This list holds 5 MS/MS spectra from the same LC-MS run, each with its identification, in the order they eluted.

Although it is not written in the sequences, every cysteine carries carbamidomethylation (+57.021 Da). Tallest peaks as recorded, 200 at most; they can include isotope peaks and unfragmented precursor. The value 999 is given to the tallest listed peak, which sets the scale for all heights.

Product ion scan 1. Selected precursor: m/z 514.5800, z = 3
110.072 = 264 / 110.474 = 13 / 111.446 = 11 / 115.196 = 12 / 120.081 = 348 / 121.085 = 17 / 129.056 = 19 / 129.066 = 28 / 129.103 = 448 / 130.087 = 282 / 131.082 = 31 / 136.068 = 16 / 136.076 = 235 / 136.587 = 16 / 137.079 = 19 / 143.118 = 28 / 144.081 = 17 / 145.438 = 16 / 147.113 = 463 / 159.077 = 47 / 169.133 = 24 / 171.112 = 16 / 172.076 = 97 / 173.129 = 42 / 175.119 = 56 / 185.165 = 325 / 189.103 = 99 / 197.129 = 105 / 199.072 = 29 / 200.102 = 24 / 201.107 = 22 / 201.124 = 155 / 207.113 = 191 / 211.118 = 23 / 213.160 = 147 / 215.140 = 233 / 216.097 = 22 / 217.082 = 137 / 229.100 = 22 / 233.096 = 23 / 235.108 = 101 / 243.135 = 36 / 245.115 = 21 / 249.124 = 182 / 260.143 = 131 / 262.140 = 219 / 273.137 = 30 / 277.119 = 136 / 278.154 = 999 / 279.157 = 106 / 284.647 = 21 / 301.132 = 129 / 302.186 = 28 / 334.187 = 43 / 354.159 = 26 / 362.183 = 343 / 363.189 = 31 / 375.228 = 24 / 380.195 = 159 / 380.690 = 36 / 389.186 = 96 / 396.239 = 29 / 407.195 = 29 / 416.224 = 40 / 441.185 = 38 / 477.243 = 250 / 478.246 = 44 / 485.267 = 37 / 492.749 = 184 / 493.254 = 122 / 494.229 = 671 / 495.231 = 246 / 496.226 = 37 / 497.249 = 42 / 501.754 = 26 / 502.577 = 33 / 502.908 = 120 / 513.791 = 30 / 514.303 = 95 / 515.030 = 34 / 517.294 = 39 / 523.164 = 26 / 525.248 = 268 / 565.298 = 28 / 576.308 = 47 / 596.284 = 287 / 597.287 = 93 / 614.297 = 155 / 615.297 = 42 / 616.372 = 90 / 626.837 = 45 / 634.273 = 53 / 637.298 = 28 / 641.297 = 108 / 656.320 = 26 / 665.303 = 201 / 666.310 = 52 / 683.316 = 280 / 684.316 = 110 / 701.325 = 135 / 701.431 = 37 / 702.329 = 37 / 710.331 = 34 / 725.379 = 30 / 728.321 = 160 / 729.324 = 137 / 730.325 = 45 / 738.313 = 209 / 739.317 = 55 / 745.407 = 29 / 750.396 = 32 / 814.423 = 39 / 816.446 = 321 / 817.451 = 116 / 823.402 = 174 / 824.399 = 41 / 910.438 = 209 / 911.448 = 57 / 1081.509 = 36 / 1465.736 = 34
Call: ELHYASLSFSEMK (confidence 90%)
Peak assignments: 278.154 (y2) | 494.229 (y4) | 147.113 (y1) | 129.103 (y1-H2O) | 120.081 (immonium F) | 362.183 (b3-H2O) | 596.284 (b5-H2O) | 130.087 (y1-NH3) | 683.316 (b6-H2O) | 525.248 (b4-H2O) | 110.072 (immonium H) | 495.231 (y4 isotope) | 136.076 (immonium Y) | 215.140 (a2) | 910.438 (y8-H2O) | 207.113 (int YA-CO) | 823.402 (y7-H2O) | 728.321 (y6) | 380.195 (b3) | 614.297 (b5) | 201.124 (int SL) | 217.082 (int SE) | 729.324 (y6 isotope) | 701.325 (b6) | 260.143 (y2-H2O) | 301.132 (int HY) | 684.316 (b6-H2O isotope) | 641.297 (y5) | 279.157 (y2 isotope) | 235.108 (int YA) | 389.186 (y3-H2O) | 597.287 (b5-H2O isotope) | 911.448 (y8-H2O isotope) | 159.077 (int AS) | 730.325 (y6 2nd isotope) | 615.297 (b5 isotope) | 173.129 (int SL-CO) | 824.399 (y7-H2O isotope) | 814.423 (b7) | 702.329 (b6 isotope) | 243.135 (b2) | 710.331 (y6-H2O) | 363.189 (b3-H2O isotope) | 131.082 (int AS-CO) | 273.137 (int HY-CO) | 407.195 (y3) | 199.072 (int SE-H2O) | 137.079 (immonium Y isotope) | 121.085 (immonium F isotope)

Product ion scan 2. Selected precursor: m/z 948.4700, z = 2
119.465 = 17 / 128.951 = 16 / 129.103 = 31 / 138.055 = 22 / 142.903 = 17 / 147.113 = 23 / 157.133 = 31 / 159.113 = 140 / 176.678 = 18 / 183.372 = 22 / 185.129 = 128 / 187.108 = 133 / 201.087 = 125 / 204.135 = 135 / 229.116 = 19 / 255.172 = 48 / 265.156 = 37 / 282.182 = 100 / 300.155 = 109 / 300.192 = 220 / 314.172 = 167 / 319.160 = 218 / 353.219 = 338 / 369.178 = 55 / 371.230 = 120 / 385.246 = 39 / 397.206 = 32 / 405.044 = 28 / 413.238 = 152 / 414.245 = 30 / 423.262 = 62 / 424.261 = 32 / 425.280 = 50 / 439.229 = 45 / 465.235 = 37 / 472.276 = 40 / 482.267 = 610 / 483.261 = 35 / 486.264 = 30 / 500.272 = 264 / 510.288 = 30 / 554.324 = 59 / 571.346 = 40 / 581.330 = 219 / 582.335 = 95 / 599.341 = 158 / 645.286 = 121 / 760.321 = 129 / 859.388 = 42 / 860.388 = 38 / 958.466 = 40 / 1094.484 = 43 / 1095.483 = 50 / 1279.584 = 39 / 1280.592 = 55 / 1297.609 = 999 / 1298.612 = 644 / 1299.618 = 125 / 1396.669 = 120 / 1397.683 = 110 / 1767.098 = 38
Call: SVLAEVPNQVVDYYN(+0.98)GK (confidence 90%)
Peak assignments: 1297.609 (y11) | 1298.612 (y11 isotope) | 482.267 (b5-H2O) | 353.219 (b4-H2O) | 500.272 (b5) | 300.192 (b3) | 581.330 (b6-H2O) | 319.160 (y3) | 314.172 (int LAE) | 599.341 (b6) | 413.238 (int VLAE) | 159.113 (a2) | 204.135 (y2) | 187.108 (b2) | 760.321 (y6) | 185.129 (int LA) | 201.087 (int AE) | 1299.618 (y11 2nd isotope) | 645.286 (y5) | 371.230 (b4) | 1396.669 (y12) | 1397.683 (y12 isotope) | 300.155 (int AEV) | 282.182 (b3-H2O) | 582.335 (b6-H2O isotope) | 1280.592 (y11-NH3) | 439.229 (int VPNQ) | 859.388 (y7) | 472.276 (a5) | 571.346 (a6) | 958.466 (y8) | 1279.584 (y11-H2O) | 860.388 (y7 isotope) | 397.206 (int AEVP) | 157.133 (int LA-CO) | 129.103 (y1-H2O) | 414.245 (int VLAE isotope) | 147.113 (y1)

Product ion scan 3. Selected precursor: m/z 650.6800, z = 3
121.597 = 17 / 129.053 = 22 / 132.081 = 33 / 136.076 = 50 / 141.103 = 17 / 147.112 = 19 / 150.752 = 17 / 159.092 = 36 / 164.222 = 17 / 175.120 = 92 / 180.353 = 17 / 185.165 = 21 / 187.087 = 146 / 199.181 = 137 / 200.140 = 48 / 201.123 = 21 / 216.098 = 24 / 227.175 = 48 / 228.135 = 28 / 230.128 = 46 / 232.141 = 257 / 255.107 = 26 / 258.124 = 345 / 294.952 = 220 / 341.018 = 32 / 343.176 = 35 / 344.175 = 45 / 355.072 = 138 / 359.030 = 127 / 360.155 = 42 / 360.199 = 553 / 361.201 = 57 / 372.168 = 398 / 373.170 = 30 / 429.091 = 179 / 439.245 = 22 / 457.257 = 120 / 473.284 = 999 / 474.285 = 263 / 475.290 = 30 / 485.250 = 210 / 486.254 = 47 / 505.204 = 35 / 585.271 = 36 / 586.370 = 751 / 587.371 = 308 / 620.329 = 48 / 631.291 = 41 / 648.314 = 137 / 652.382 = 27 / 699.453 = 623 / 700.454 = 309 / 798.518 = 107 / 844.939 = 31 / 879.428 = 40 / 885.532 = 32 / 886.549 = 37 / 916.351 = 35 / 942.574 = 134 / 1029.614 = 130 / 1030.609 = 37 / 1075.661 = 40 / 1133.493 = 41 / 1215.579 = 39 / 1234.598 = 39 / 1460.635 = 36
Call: AWNIYGSQSGSVLLLQGR isolated at M+1 (confidence 90%)
Peak assignments: 473.284 (y4) | 586.370 (y5) | 699.453 (y6) | 360.199 (y3) | 372.168 (b3) | 258.124 (b2) | 700.454 (y6 isotope) | 587.371 (y5 isotope) | 474.285 (y4 isotope) | 232.141 (y2) | 485.250 (b4) | 648.314 (b5) | 199.181 (int LL-CO) | 942.574 (y9) | 1029.614 (y10) | 457.257 (a4) | 798.518 (y7) | 175.120 (y1) | 361.201 (y3 isotope) | 136.076 (immonium Y) | 227.175 (int LL) | 200.140 (int NI-CO) | 486.254 (b4 isotope) | 230.128 (a2) | 344.175 (a3) | 360.155 (int GSQS) | 1133.493 (b11-H2O) | 631.291 (b5-NH3) | 1030.609 (y10 isotope) | 159.092 (immonium W) | 343.176 (y3-NH3) | 475.290 (y4 2nd isotope) | 373.170 (b3 isotope) | 228.135 (int NI) | 216.098 (int SQ)

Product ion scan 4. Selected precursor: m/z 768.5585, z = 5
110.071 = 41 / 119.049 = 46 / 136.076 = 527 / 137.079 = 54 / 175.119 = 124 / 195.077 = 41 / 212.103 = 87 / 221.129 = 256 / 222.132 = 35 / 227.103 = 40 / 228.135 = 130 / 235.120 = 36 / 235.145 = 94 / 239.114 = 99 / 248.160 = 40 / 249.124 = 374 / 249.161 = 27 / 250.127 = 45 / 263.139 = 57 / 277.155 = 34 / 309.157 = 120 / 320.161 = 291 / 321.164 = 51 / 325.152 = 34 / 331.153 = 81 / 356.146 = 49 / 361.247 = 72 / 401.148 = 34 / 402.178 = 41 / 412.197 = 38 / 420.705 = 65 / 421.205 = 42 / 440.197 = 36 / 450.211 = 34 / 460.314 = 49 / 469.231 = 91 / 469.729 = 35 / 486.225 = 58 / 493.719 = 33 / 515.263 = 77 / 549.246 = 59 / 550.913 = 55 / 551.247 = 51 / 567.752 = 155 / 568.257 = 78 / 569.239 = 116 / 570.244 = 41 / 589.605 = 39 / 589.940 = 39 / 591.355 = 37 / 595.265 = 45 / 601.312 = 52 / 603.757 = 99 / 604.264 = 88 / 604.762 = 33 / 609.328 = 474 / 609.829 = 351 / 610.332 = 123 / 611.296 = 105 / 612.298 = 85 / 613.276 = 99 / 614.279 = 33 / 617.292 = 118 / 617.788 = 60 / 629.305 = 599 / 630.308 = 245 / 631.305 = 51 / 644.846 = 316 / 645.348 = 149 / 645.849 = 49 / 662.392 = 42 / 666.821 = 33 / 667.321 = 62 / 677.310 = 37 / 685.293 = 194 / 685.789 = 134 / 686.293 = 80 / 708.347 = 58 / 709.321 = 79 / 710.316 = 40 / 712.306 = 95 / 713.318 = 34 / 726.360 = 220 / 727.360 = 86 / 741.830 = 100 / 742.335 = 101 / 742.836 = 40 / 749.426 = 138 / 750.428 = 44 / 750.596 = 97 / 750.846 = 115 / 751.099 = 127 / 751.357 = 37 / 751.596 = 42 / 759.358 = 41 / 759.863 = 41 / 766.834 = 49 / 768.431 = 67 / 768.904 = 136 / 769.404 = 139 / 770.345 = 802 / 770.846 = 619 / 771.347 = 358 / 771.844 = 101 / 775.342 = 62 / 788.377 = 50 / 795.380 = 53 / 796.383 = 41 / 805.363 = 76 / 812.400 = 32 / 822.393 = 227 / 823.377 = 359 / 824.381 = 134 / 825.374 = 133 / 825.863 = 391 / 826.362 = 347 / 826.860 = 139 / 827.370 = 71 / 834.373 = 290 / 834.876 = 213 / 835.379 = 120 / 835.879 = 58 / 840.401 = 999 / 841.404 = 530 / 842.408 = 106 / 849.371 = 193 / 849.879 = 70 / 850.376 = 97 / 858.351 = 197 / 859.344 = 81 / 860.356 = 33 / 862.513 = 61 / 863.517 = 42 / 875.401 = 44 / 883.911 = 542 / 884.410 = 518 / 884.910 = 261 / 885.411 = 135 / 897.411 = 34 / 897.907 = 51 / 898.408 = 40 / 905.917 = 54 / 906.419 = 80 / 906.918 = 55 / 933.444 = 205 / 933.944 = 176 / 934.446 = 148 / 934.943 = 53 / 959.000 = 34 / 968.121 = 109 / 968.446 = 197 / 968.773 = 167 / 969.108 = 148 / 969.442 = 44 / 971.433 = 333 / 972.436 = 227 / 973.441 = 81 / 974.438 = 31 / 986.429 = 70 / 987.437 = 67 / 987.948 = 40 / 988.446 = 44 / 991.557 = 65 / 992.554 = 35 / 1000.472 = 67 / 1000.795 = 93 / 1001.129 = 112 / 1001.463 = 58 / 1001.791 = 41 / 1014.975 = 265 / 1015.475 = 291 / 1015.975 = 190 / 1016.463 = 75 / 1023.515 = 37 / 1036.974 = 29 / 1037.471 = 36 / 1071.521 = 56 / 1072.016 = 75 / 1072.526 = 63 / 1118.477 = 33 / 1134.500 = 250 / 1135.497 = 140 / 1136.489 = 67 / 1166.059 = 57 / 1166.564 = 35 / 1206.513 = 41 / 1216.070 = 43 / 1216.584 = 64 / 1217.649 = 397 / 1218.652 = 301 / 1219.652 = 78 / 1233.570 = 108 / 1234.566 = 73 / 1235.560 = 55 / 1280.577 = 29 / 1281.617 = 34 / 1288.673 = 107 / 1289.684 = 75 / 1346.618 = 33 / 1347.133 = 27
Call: NPHTYLNPPNMETGMIYVVQGIYGYHHYMQDR (confidence 99%)
Peak assignments: 840.401 (b7) | 770.345 (y12(2+)) | 770.846 (y12(2+) isotope) | 883.911 (y14(2+)) | 841.404 (b7 isotope) | 136.076 (immonium Y) | 884.410 (y14(2+) isotope) | 825.863 (y13-NH3(2+)) | 823.377 (b7-NH3) | 771.347 (y12(2+) 2nd isotope) | 826.362 (y13-NH3(2+) isotope) | 1015.475 (y16(2+) isotope) | 834.373 (y13(2+)) | 1014.975 (y16(2+)) | 884.910 (y14(2+) 2nd isotope) | 822.393 (b7-H2O) | 726.360 (b6) | 834.876 (y13(2+) isotope) | 933.444 (y15(2+)) | 685.293 (y10(2+)) | 849.371 (y6) | 1015.975 (y16(2+) 2nd isotope) | 933.944 (y15(2+) isotope) | 934.446 (y15(2+) 2nd isotope) | 826.860 (y13-NH3(2+) 2nd isotope) | 885.411 (y14(2+) 3rd isotope) | 824.381 (b7-NH3 isotope) | 685.789 (y10(2+) isotope) | 825.374 (y13-H2O(2+)) | 228.135 (int LN) | 175.119 (y1) | 835.379 (y13(2+) 2nd isotope) | 309.157 (int NPP) | 569.239 (int PPNME) | 968.121 (y24(3+)) | 842.408 (b7 2nd isotope) | 771.844 (y12(2+) 3rd isotope) | 742.335 (y11(2+) isotope) | 741.830 (y11(2+)) | 603.757 (y9(2+)) | 239.114 (int HT) | 613.276 (b5) | 850.376 (y6 isotope) | 712.306 (y5) | 235.145 (int YV-CO) | 469.231 (b8(2+)) | 604.264 (y9(2+) isotope) | 212.103 (b2) | 727.360 (b6 isotope) | 331.153 (b3-H2O) | 686.293 (y10(2+) 2nd isotope) | 906.419 (b16(2+) isotope) | 515.263 (int HTYL) | 1072.016 (y17(2+) isotope) | 827.370 (y13-NH3(2+) 3rd isotope) | 986.429 (y7) | 987.437 (y7 isotope) | 1000.472 (y25(3+)) | 420.705 (b7(2+)) | 1072.526 (y17(2+) 2nd isotope) | 775.342 (b14-NH3(2+)) | 549.246 (y4) | 708.347 (b6-H2O) | 835.879 (y13(2+) 3rd isotope) | 263.139 (int YV) | 1071.521 (y17(2+)) | 906.918 (b16(2+) 2nd isotope) | 137.079 (immonium Y isotope) | 905.917 (b16(2+)) | 934.943 (y15(2+) 3rd isotope) | 897.907 (b16-NH3(2+) isotope) | 595.265 (b5-H2O) | 988.446 (y7 2nd isotope) | 875.401 (y14-NH3(2+)) | 1216.070 (y20(2+)) | 421.205 (b7(2+) isotope) | 1206.513 (y9) | 570.244 (int PPNME isotope) | 195.077 (b2-NH3) | 402.178 (int HTY) | 110.071 (immonium H) | 898.408 (b16-NH3(2+) 2nd isotope) | 742.836 (y11(2+) 2nd isotope) | 589.940 (y14(3+) isotope) | 589.605 (y14(3+)) | 412.197 (b7-NH3(2+)) | 440.197 (int PPNM) | 235.120 (int PH) | 1037.471 (b18(2+) isotope) | 469.729 (b8(2+) isotope) | 277.155 (int YL) | 897.411 (b16-NH3(2+)) | 450.211 (b4) | 604.762 (y9(2+) 2nd isotope) | 614.279 (b5 isotope) | 493.719 (y7(2+)) | 1036.974 (b18(2+)) | 249.161 (int YL-CO)

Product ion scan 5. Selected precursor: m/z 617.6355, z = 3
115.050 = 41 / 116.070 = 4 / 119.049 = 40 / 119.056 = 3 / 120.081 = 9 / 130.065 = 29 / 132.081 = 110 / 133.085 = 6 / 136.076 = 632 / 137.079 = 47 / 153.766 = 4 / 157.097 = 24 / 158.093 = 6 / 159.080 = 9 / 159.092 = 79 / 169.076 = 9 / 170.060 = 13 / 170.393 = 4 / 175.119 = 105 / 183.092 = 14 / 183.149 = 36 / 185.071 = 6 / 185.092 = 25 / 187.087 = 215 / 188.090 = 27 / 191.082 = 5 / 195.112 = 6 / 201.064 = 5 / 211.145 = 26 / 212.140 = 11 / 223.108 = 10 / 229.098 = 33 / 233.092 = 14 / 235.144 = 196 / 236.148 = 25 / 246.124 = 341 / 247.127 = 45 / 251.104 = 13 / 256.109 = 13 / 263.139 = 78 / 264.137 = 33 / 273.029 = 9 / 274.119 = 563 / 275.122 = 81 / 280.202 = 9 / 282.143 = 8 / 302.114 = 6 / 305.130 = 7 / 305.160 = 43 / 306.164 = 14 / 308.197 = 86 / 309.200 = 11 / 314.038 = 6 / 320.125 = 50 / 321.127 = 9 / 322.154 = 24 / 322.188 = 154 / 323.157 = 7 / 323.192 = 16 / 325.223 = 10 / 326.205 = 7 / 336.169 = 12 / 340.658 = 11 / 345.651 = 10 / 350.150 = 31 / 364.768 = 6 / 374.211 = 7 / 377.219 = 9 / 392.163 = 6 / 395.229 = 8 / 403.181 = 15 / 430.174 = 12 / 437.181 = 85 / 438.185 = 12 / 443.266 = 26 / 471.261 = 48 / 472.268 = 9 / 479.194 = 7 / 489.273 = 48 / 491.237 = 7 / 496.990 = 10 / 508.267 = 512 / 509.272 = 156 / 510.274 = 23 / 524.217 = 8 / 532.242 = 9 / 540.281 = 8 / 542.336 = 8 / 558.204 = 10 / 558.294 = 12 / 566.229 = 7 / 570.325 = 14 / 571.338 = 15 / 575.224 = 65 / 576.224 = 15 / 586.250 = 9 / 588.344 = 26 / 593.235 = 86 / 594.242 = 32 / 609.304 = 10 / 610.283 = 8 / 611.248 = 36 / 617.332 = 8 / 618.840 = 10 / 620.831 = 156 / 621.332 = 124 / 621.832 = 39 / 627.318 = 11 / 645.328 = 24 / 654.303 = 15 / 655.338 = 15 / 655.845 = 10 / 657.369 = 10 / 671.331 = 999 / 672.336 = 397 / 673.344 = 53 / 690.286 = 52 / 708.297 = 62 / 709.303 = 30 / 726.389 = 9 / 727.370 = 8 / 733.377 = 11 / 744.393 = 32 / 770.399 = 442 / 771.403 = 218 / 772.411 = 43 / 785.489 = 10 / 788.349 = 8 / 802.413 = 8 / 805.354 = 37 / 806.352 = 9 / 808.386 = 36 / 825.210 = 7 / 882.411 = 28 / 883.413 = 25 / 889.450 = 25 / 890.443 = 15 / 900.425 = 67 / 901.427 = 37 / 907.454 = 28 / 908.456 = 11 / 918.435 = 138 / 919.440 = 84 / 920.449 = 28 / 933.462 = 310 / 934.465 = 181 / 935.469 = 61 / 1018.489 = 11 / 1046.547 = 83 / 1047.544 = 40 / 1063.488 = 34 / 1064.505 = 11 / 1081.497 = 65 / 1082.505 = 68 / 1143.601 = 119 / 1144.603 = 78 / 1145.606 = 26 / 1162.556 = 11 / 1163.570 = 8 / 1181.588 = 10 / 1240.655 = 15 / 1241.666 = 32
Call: SWYSSPPLYVYWFR (confidence 99%)
Peak assignments: 671.331 (y4) | 136.076 (immonium Y) | 274.119 (b2) | 508.267 (y3) | 770.399 (y5) | 672.336 (y4 isotope) | 246.124 (a2) | 933.462 (y6) | 771.403 (y5 isotope) | 235.144 (int YV-CO) | 934.465 (y6 isotope) | 620.831 (y9(2+)) | 509.272 (y3 isotope) | 322.188 (y2) | 918.435 (b8) | 621.332 (y9(2+) isotope) | 1143.601 (y8) | 175.119 (y1) | 593.235 (b5-H2O) | 308.197 (int PPL) | 437.181 (b3) | 919.440 (b8 isotope) | 1046.547 (y7) | 275.122 (b2 isotope) | 159.092 (immonium W) | 263.139 (int YV) | 1144.603 (y8 isotope) | 1082.505 (b9 isotope) | 900.425 (b8-H2O) | 1081.497 (b9) | 708.297 (b6) | 935.469 (y6 2nd isotope) | 673.344 (y4 2nd isotope) | 690.286 (b6-H2O) | 471.261 (int PPLY) | 137.079 (immonium Y isotope) | 247.127 (a2 isotope) | 305.160 (y2-NH3) | 772.411 (y5 2nd isotope) | 1047.544 (y7 isotope) | 621.832 (y9(2+) 2nd isotope) | 805.354 (b7) | 901.427 (b8-H2O isotope) | 611.248 (b5) | 183.149 (int PL-CO) | 1063.488 (b9-H2O) | 264.137 (int SPP-H2O) | 594.242 (b5-H2O isotope) | 350.150 (int WY) | 709.303 (b6 isotope) | 920.449 (b8 2nd isotope) | 1145.606 (y8 2nd isotope) | 211.145 (int PL) | 236.148 (int YV-CO isotope) | 185.092 (int SP) | 322.154 (int WY-CO) | 157.097 (int SP-CO) | 510.274 (y3 2nd isotope) | 323.192 (y2 isotope) | 654.303 (y4-NH3) | 655.338 (y10-H2O(2+)) | 890.443 (a8) | 1240.655 (y9) | 233.092 (int YS-H2O) | 306.164 (y2-NH3 isotope) | 570.325 (int PPLYV) | 256.109 (b2-H2O) | 251.104 (int YS) | 438.185 (b3 isotope) | 336.169 (y4(2+)) | 1162.556 (b10-H2O) | 309.200 (int PPL isotope) | 223.108 (int YS-CO) | 655.845 (y10-H2O(2+) isotope) | 472.268 (int PPLY isotope) | 120.081 (immonium F) | 806.352 (b7 isotope) | 395.229 (int SPPL) | 282.143 (int SPP) | 524.217 (b4) | 491.237 (y3-NH3) | 374.211 (int PLY) | 323.157 (int WY-CO isotope) | 195.112 (int PP) | 158.093 (y1-NH3)

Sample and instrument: Sample organism: Homo sapiens. Proteins were cut into peptides with trypsin. Acquired with HCD fragmentation.